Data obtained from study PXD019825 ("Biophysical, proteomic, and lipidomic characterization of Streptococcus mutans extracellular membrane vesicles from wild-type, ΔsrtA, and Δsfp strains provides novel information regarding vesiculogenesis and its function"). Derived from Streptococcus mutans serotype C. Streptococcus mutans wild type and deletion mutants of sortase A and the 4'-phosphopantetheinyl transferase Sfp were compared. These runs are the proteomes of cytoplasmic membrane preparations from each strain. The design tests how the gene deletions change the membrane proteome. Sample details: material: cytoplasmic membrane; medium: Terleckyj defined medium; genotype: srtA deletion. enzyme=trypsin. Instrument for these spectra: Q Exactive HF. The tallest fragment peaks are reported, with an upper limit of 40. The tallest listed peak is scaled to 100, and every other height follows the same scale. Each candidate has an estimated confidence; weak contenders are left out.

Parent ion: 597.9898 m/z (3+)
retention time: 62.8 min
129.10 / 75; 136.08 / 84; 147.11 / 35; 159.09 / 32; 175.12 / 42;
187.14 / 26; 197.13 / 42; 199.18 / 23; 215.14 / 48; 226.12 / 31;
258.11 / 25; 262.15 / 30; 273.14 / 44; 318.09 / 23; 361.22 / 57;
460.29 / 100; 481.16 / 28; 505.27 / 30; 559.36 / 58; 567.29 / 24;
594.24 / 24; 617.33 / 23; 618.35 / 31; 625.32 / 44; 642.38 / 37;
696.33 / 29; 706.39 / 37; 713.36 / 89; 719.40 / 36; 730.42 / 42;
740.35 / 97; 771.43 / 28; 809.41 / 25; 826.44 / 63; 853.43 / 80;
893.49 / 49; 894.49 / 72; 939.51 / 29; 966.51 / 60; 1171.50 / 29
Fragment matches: y1 (147.11), y5 (625.32), y6 (740.35), y7 (853.43), y8 (966.51), b6 (713.36), b7 (826.44), y1-H2O (129.10), b5-NH3 (567.29), b6-NH3 (696.33), b7-NH3 (809.41), internal DSD (318.09), internal DSDY (481.16), imm Y (136.08)
Top hit: KLNNNEILLDSDYIK
Reliability: very likely, 90%
Mass error: +3.4 ppm
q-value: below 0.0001